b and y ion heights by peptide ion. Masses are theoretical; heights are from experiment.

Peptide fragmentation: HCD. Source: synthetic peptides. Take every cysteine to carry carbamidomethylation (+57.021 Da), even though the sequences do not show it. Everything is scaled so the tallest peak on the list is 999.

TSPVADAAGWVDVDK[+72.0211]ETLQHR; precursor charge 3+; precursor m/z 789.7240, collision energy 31
175.119 999 y1+
189.087 228 b2+
286.140 119 b3+
312.178 490 y2+
327.688 11 y5++
385.208 230 b4+
440.236 242 y3+
492.267 70 y7++
553.320 156 y4+
599.315 267 y9++
642.309 16 b7+
654.368 515 y5+
656.828 64 y10++
706.362 125 y11++
770.368 7 b9+
783.411 395 y6+
799.402 46 y12++
827.913 228 y13++
857.402 23 b16++
863.431 148 y14++
898.950 235 y15++
956.447 111 b10+
956.463 111 y16++
964.468 86 b18++
983.527 63 y7+
991.982 428 y17++
1041.516 36 y18++
1090.043 196 y19++
1098.554 296 y8+
1133.559 29 y20++
1197.622 280 y9+
1312.649 195 y10+
1411.718 110 y11+
1654.818 17 y13+

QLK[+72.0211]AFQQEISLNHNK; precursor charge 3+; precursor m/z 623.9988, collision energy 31
131.081 125 y2++
147.113 662 y1+
242.150 545 b2+
261.156 639 y2+
356.690 35 y6++
394.719 148 b6++
398.215 359 y3+
442.266 108 b3+
458.748 117 b7++
512.258 560 y4+
513.303 88 b4+
541.783 292 y9++
605.812 79 y10++
625.342 163 y5+
660.372 21 b5+
679.347 50 y11++
712.374 999 y6+
714.865 22 y12++
788.430 65 b6+
805.420 158 b13++
825.458 730 y7+
871.465 86 y14++
954.500 132 y8+
1082.559 233 y9+
1357.686 68 y11+

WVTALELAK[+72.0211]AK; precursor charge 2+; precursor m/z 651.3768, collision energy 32
147.113 102 y1+
218.150 140 y2+
286.155 539 b2+
301.697 3 y5++
366.219 26 y6++
387.203 188 b3+
418.266 253 y3+
422.761 15 y7++
458.240 44 b4+
489.303 252 y4+
508.803 6 y9++
602.387 272 y5+
700.366 14 b6+
731.430 355 y6+
813.451 38 b7+
844.514 335 y7+
884.488 9 b8+
915.551 286 y8+
1016.599 999 y9+
1084.604 4 b9+
1115.667 147 y10+

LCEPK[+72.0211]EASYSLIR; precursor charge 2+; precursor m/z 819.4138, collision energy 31
175.119 195 y1+
274.122 1 b2+
288.203 99 y2+
401.287 34 y3+
488.319 114 y4+
569.809 40 y9++
575.758 6 b9++
618.335 971 y10++
651.382 83 y5+
738.414 229 y6+
809.452 401 y7+
900.413 3 b7+
938.494 372 y8+
1138.610 128 y9+
1235.663 999 y10+
1364.706 201 y11+

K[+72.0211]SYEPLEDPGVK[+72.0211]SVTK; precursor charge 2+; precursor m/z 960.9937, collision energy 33
147.113 22 y1+
248.160 71 y2+
288.155 326 b2+
347.229 25 y3+
434.261 103 y4+
451.219 496 b3+
580.261 161 b4+
634.377 183 y5+
671.367 68 y12++
733.445 26 y6+
790.467 29 y7+
887.520 999 y8+
919.441 14 b7+
1002.547 164 y9+
1034.468 17 b8+
1131.589 113 y10+
1244.673 52 y11+
1287.610 15 b11+
1341.726 620 y12+
1470.769 41 y13+
1633.832 35 y14+

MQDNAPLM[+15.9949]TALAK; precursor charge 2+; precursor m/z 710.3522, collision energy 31
147.113 586 y1+
218.150 206 y2+
260.106 999 b2+
331.234 57 y3+
375.133 98 b3+
402.271 20 y4+
430.749 36 y8++
466.268 175 y9++
489.176 144 b4+
503.319 89 y5+
560.213 181 b5+
657.266 15 b6+
763.438 84 y7+
770.350 7 b7+
860.491 996 y8+
931.528 305 y9+
1045.571 138 y10+
1160.598 258 y11+
1288.657 79 y12+

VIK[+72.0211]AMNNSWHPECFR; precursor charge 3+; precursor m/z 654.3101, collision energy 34
175.119 999 y1+
213.160 370 b2+
322.187 208 y2+
413.276 662 b3+
484.313 122 b4+
874.885 930 y13++

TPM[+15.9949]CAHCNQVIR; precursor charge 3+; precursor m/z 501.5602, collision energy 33
175.119 999 y1+
199.108 266 b2+
288.203 486 y2+
387.271 479 y3+
515.330 505 y4+
629.373 731 y5+

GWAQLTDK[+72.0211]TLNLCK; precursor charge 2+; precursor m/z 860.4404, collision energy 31
147.113 485 y1+
244.108 999 b2+
307.143 8 y2+
315.145 320 b3+
443.204 346 b4+
556.288 310 b5+
748.402 158 y6+
948.518 136 y7+
972.479 18 b8+
1073.526 23 b9+
1413.737 53 b12+

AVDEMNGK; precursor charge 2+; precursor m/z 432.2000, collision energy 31
147.113 90 y1+
171.113 369 b2+
204.134 119 y2+
286.140 46 b3+
318.177 98 y3+
396.681 20 y7++
415.182 68 b4+
449.218 153 y4+
578.260 148 y5+
693.287 999 y6+
792.356 49 y7+

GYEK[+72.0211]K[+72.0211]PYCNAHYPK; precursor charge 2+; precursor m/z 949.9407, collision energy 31
147.113 41 y1+
221.092 518 b2+
244.166 999 y2+
350.135 351 b3+
407.229 138 y3+
544.288 287 y4+
550.251 608 b4+
615.325 141 y5+
678.300 55 b10++
729.368 22 y6+
750.367 248 b5+
847.420 45 b6+